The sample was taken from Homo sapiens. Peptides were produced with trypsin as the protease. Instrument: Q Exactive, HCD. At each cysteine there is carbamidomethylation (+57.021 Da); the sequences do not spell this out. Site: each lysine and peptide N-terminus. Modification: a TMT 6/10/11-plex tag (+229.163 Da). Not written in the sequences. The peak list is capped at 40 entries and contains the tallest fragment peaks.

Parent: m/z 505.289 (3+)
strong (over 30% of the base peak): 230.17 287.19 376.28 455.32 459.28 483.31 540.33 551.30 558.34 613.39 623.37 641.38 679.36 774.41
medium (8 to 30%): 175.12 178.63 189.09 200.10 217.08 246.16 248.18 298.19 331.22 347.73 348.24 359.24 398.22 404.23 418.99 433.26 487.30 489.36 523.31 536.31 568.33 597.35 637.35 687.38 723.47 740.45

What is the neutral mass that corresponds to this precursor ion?
1512.845 Da, from (m/z − 1.00728) × 3.

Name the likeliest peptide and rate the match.
GPVGTVSEAQLAR (prob. 99%)

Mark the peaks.
y1 = 175.12, internal SE-CO = 189.09, internal AQ = 200.10, internal SE = 217.08, cleaved tag = 230.17, y2 = 246.16, b1 = 287.19, y3 = 359.24, a3 = 455.32, b3 = 483.31, y4 = 487.30, b4 = 540.33, y5 = 558.34, a5 = 613.39, b5-H2O = 623.37, b5 = 641.38, y6 = 687.38, b6 = 740.45, y7 = 774.41

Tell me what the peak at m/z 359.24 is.
At m/z 359.24: y3, corresponding to the last 3 residues (LAR), charge 1+.